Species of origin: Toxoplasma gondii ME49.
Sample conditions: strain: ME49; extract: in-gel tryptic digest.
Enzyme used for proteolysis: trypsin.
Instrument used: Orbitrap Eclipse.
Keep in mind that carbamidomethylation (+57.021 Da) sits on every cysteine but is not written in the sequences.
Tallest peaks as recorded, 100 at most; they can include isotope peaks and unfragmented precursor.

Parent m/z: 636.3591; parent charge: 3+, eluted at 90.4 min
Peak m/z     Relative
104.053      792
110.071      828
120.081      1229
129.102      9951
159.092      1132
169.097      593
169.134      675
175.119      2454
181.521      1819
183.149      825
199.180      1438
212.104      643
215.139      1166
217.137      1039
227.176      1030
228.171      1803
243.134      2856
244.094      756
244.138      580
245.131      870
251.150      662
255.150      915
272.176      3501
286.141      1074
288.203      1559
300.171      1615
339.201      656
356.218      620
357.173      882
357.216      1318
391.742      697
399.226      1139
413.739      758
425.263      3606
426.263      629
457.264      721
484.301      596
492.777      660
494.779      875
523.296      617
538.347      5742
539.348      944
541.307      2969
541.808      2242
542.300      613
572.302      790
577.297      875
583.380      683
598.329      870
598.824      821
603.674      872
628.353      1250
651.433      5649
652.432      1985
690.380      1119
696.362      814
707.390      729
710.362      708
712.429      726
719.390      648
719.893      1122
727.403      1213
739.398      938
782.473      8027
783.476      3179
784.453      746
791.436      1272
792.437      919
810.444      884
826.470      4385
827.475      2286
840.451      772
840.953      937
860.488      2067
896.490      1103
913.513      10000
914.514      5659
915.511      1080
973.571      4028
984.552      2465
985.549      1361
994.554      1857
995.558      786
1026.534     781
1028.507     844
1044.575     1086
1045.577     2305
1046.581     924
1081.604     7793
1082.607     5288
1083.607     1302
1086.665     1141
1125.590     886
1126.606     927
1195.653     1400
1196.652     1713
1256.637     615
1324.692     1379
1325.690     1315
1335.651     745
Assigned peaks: 175.119 y_1+ +R, 288.203 y_2+ +L, 425.263 y_3+ +H, 538.347 y_4+ +L, 651.433 y_5+ +L, 782.473 y_6+ +M, 391.742 y_6++, 913.513 y_7+ +M, 457.264 y_7++, 984.552 y_8+ +A, 492.777 y_8++, 1081.604 y_9+ +P, 541.307 y_9++, 1195.653 y_10+ +N, 598.329 y_10++, 1324.692 y_11+ +E, 719.390 y_12++ +L, 840.451 y_14++ +EL, 228.171 b_2+ +VK, 357.216 b_3+ +E, 583.380 b_5+ +LL, 712.429 b_6+ +E, 826.470 b_7+ +N, 413.739 b_7++, 994.554 b_9+ +PA, 1125.590 b_10+ +M, 1256.637 b_11+ +M, 810.444 b_14++ +LLH, 896.490 y_7-NH3+, 339.201 b_3-H2O+, 169.097 int. PA, 199.180 int. LL-CO, 212.104 int. NP, 215.139 int. EL-CO, 217.137 int. ML-CO, 227.176 int. LL, 243.134 int. EL, 244.094 int. EN, 245.131 int. ML, 251.150 int. LH, 356.218 int. ELL, 104.053 imm. M, 110.071 imm. H, 244.138 int. EL iso1, 426.263 y_3+ iso1, 539.348 y_4+ iso1, 541.808 y_9++ iso1, 652.432 y_5+ iso1, 719.893 y_12++ iso1, 783.476 y_6+ iso1, 827.475 b_7+ iso1, 840.953 y_14++ iso1, 914.514 y_7+ iso1, 915.511 y_7+ iso2, 985.549 y_8+ iso1, 995.558 b_9+ iso1, 1082.607 y_9+ iso1, 1083.607 y_9+ iso2, 1196.652 y_10+ iso1, 1325.690 y_11+ iso1
First choice: VKELLENPAMMLLHLR - confident, 99%
Modified residues: none
Molecular formula: C85H147N23O22S2
Theoretical neutral mass: 1906.0532 Da
Explained intensity: 68%
Bond coverage: 14 of 15
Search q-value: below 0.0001
Source protein: Dihydrolipoamide acetyltransferase component of pyruvate dehydrogenase complex (TGME49_319920, A0A125YJJ9)
Protein positions: 654-669
Species: Toxoplasma gondii
Neutral mass: 1906.055 Da
Residues the ladder does not order: V1-K2